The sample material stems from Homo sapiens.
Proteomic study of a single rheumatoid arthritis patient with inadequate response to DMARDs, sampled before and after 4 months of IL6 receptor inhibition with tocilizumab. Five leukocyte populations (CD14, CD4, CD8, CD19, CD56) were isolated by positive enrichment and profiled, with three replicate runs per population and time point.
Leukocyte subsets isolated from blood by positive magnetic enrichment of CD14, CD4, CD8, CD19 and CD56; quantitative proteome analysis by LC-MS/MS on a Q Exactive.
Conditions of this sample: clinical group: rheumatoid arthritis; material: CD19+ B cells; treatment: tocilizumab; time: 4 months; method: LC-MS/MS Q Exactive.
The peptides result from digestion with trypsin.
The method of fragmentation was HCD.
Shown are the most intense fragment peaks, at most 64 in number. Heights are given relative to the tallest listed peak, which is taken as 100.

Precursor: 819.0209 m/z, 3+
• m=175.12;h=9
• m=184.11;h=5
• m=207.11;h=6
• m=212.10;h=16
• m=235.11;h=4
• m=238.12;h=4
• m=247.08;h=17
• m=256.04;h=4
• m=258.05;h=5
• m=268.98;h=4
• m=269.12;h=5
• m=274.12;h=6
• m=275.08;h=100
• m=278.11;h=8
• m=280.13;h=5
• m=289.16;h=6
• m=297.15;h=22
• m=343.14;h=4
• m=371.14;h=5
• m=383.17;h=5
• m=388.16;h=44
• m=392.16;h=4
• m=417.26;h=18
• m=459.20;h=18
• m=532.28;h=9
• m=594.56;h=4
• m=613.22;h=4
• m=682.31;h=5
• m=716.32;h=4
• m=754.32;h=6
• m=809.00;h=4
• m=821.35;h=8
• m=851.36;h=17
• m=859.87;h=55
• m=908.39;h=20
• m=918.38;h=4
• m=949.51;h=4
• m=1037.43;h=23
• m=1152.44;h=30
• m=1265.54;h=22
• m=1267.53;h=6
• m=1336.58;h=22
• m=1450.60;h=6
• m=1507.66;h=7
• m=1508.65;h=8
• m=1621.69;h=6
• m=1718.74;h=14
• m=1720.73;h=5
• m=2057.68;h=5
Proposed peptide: NC[Carbamidomethyl]IAYNPNGNALDESC[Carbamidomethyl]EDKNR isolated at M+1
Certainty: highly likely, 90%
Molecular formula: C97H152N32O39S2 | Explained intensity: 84% | Cleavages seen: 16 of 20 | Protein: Natural killer cells antigen CD94 (KLRD1, Q13241) | Taxon: Homo sapiens | Neutral mass: 2454.041 Da (M+1 peak) | Residues whose order the peaks leave open: N1-C2, Y5-N6, G9-N10, C16-E17
Marked peaks:
- y1, 175.12
- int. NP-CO, 184.11
- int. AY-CO, 207.11
- int. NP, 212.10
- int. AY, 235.11
- a2, 247.08
- b2-NH3, 258.05
- int. PNG, 269.12
- int. C[Carbamidomethyl]I, 274.12
- b2, 275.08
- int. YN, 278.11
- y2, 289.16
- b3-NH3, 371.14
- int. NPNG, 383.17
- b3, 388.16
- y3, 417.26
- b4, 459.20
- y4, 532.28
- y13 2+, 754.32
- y6, 821.35
- y15-NH3 2+, 851.36
- y15 2+, 859.87
- y7, 908.39
- y8, 1037.43
- y9, 1152.44
- y10, 1265.54
- y11, 1336.58
- y13, 1507.66
- y13 isotope, 1508.65
- y14, 1621.69
- y15, 1718.74